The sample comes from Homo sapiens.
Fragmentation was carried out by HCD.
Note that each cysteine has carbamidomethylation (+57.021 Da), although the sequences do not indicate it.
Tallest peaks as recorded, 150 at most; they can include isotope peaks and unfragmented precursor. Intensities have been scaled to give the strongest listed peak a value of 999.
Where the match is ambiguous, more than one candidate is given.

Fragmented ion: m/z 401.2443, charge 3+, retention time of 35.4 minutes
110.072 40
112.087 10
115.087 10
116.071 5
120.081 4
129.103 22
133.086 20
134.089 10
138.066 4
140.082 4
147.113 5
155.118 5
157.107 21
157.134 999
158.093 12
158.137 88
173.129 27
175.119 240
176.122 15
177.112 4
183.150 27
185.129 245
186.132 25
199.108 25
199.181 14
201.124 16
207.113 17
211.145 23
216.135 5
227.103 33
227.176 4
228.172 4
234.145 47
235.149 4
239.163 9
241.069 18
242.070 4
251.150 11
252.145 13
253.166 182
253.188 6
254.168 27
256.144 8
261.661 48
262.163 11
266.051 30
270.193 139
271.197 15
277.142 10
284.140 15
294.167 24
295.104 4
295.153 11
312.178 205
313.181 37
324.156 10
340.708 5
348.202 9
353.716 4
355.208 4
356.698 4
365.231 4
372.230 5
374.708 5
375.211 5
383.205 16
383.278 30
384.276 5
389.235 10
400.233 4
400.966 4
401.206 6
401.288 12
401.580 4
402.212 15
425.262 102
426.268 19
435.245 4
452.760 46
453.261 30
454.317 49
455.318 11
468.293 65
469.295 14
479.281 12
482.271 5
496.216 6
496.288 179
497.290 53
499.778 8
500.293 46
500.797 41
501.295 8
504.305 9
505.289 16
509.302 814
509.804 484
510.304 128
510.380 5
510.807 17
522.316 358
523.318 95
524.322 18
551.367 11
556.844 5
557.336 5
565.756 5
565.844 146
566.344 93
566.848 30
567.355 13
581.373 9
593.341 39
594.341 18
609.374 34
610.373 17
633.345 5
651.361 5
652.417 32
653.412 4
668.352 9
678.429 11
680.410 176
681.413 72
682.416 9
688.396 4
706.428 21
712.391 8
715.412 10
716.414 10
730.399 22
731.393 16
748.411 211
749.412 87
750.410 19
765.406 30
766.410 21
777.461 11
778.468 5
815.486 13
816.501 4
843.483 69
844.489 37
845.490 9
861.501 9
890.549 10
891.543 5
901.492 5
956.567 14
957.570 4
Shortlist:
1. ALLRPEPLHR: almost certain
Mods: none; Elemental formula: C54H92N18O13; Calculated mass: 1200.7091 Da; Precursor mass error: +1.6 ppm; Explained intensity: 83%; Backbone bonds with an ion: 9 of 9; From protein: Phosphatidylserine lipase ABHD16A (ABHD16A, O95870); Location: 181-190; Residues the ladder does not order: none
Assigned peaks: 110.072 -> H immonium, 112.087 -> R-NH3 immonium, 157.107 -> y1-H2O, 157.134 -> a2, 158.093 -> y1-NH3, 158.137 -> a2 isotope, 175.119 -> y1, 176.122 -> y1 isotope, 183.150 -> internal PL-CO, 185.129 -> b2, 186.132 -> b2 isotope, 199.108 -> internal PE-CO, 199.181 -> internal LL-CO, 211.145 -> internal PL, 227.103 -> internal PE, 227.176 -> internal LL, 251.150 -> internal LH, 261.661 -> y4++, 262.163 -> y4++ isotope, 270.193 -> internal LR, 271.197 -> internal LR isotope, 294.167 -> y2-H2O, 295.153 -> y2-NH3, 312.178 -> y2, 313.181 -> y2 isotope, 324.156 -> internal PEP, 340.708 -> b6++, 348.202 -> internal PLH, 374.708 -> y6++, 375.211 -> y6++ isotope, 383.205 -> internal RPE, 383.278 -> internal LLR, 389.235 -> b7++, 425.262 -> y3, 426.268 -> y3 isotope, 452.760 -> y7++, 453.261 -> y7++ isotope, 454.317 -> b4, 455.318 -> b4 isotope, 496.288 -> internal LRPE, 497.290 -> internal LRPE isotope, 500.293 -> y8-H2O++, 500.797 -> y8-H2O++ isotope, 501.295 -> y8-H2O++ 2nd isotope, 504.305 -> y4-H2O, 505.289 -> y4-NH3, 509.302 -> y8++, 509.804 -> y8++ isotope, 510.304 -> y8++ 2nd isotope, 510.807 -> y8++ 3rd isotope, 522.316 -> y4, 523.318 -> y4 isotope, 524.322 -> y4 2nd isotope, 551.367 -> b5, 556.844 -> y9-H2O++, 557.336 -> y9-NH3++, 565.844 -> y9++, 566.344 -> y9++ isotope, 566.848 -> y9++ 2nd isotope, 633.345 -> y5-H2O, 651.361 -> y5, 652.417 -> a6, 680.410 -> b6, 681.413 -> b6 isotope, 682.416 -> b6 2nd isotope, 730.399 -> y6-H2O, 748.411 -> y6, 749.412 -> y6 isotope, 750.410 -> y6 2nd isotope, 777.461 -> b7, 778.468 -> b7 isotope, 890.549 -> b8